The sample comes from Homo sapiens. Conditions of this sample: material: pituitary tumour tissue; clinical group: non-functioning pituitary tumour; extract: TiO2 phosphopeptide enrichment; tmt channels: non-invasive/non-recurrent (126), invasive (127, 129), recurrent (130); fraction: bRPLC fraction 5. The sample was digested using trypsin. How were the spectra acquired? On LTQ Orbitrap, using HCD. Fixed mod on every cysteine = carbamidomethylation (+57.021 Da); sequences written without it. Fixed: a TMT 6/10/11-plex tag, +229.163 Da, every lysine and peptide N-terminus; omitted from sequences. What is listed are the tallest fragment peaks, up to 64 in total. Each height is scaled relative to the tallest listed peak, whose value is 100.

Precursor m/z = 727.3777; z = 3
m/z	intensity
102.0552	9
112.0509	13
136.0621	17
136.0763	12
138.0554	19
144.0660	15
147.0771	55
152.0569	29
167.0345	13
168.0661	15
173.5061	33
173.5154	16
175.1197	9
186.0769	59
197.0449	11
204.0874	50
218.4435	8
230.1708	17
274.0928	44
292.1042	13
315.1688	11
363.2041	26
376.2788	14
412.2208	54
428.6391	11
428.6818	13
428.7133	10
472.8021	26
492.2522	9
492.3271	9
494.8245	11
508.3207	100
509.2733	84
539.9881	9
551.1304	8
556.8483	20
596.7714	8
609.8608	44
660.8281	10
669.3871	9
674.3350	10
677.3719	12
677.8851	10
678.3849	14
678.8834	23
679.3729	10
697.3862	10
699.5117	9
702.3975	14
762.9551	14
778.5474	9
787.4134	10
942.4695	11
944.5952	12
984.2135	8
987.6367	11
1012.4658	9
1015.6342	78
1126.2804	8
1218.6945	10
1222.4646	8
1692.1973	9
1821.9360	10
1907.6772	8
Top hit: none found
Measured neutral mass: 2179.111 Da